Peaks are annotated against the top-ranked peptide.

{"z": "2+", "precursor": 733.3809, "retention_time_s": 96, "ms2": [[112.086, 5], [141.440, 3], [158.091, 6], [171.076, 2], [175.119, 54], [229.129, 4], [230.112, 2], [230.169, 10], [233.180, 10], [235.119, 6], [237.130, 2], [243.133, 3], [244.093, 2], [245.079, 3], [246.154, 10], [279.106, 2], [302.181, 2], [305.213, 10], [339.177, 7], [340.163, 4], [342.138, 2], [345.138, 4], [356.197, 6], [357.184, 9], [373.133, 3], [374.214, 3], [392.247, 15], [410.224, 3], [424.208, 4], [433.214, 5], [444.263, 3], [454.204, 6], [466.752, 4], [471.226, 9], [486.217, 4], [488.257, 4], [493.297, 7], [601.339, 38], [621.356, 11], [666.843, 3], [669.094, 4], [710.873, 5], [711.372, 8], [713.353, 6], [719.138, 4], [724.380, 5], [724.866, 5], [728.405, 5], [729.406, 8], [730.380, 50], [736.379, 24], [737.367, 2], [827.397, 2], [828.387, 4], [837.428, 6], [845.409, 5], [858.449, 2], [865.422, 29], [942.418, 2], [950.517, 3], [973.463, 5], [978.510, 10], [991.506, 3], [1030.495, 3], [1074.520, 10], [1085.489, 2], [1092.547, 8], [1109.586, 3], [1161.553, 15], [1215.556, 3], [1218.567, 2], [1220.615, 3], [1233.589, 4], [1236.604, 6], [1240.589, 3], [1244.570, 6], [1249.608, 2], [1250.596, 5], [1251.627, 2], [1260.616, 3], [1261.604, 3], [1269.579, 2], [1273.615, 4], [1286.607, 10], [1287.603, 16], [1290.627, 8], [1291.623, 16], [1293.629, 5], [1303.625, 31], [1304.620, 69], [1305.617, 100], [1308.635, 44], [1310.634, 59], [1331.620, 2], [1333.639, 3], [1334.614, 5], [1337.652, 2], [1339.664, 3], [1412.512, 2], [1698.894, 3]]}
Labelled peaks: imm. R-NH3 (112.086), y1-NH3 (158.091), y1 (175.119), y2-NH3 (229.129), y2 (246.154), tag ion (305.213), int(TQD) (345.138), y3-NH3 (357.184), int(QDE) (373.133), y3 (374.214), b1 (392.247), y4-NH3 (471.226), int(QDEI) (486.217), y4 (488.257), b2 (493.297), y5 (601.339), b3 (621.356), y6-NH3 (713.353), p-H2O²⁺ (724.380), p-NH3²⁺ (724.866), y6 (730.380), b4 (736.379), y7-H2O (827.397), y7-NH3 (828.387), a5 (837.428), y7 (845.409), b5 (865.422), y8 (973.463), b6 (978.510), y9 (1074.520), b7 (1092.547), b8 (1220.615), b9-H2O (1273.615), b9 (1291.623)
Assignment: [TMTpro]-STQDEINQAR, probability 0.99
Modified residues: a TMTpro tag on the N-terminus | Theoretical neutral mass: 1464.7493 Da | Precursor error: -1.4 ppm | Backbone bonds with an ion: 9 of 9 | Protein's organism: Homo sapiens | Stretches of unproven order: none

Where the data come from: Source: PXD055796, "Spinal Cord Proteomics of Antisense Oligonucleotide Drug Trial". The sample was sourced from Homo sapiens. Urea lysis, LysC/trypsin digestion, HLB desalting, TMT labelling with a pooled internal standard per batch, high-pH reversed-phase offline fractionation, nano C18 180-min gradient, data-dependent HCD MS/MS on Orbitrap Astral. Sample conditions: run type: fraction series; material: spinal cord tissue; extract: high-pH reversed-phase peptide fraction; fraction: 28. The sample was digested using trypsin. Spectra were acquired by HCD fragmentation; the instrument was Orbitrap Astral.